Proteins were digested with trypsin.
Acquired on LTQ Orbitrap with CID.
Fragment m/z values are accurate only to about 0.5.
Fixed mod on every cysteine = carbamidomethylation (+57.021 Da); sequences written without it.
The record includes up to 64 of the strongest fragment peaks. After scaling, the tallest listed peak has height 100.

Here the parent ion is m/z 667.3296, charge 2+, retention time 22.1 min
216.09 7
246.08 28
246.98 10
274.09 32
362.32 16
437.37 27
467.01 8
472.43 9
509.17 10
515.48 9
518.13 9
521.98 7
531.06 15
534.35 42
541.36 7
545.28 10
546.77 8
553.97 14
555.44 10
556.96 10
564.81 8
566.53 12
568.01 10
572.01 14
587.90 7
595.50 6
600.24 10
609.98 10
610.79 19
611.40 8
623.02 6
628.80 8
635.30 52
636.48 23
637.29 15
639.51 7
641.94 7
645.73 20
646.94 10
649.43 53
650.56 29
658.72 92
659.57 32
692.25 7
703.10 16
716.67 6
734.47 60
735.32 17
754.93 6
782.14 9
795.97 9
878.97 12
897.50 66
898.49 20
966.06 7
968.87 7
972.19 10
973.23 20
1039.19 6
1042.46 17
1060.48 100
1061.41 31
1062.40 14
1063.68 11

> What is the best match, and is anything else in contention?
{"CIYYVTGDSKK": "very strong"}

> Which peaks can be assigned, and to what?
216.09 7 n/a
246.08 28 a2
246.98 10 n/a
274.09 32 b2
362.32 16 y3
437.37 27 b3
467.01 8 n/a
472.43 9 n/a
509.17 10 n/a
515.48 9 n/a
518.13 9 n/a
521.98 7 n/a
531.06 15 y9^2
534.35 42 y5
541.36 7 n/a
545.28 10 n/a
546.77 8 n/a
553.97 14 n/a
555.44 10 n/a
556.96 10 n/a
564.81 8 n/a
566.53 12 n/a
568.01 10 n/a
572.01 14 n/a
587.90 7 n/a
595.50 6 n/a
600.24 10 b4
609.98 10 n/a
610.79 19 n/a
611.40 8 n/a
623.02 6 n/a
628.80 8 n/a
635.30 52 y6
636.48 23 y6 13C
637.29 15 n/a
639.51 7 n/a
641.94 7 n/a
645.73 20 n/a
646.94 10 n/a
649.43 53 n/a
650.56 29 n/a
658.72 92 precursor-H2O^2
659.57 32 n/a
692.25 7 n/a
703.10 16 n/a
716.67 6 n/a
734.47 60 y7
735.32 17 y7 13C
754.93 6 n/a
782.14 9 n/a
795.97 9 n/a
878.97 12 n/a
897.50 66 y8
898.49 20 y8 13C
966.06 7 n/a
968.87 7 n/a
972.19 10 n/a
973.23 20 n/a
1039.19 6 n/a
1042.46 17 y9-H2O or b9-NH3
1060.48 100 y9
1061.41 31 y9 13C
1062.40 14 n/a
1063.68 11 n/a

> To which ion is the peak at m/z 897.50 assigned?
You are looking at y8 at m/z 897.50, which corresponds to the last 8 residues (YVTGDSKK), charge 1+.

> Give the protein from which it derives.
Heat shock protein 83 (HSP83, P12861), residues 465 to 475.

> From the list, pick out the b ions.
b2, b3 and b4.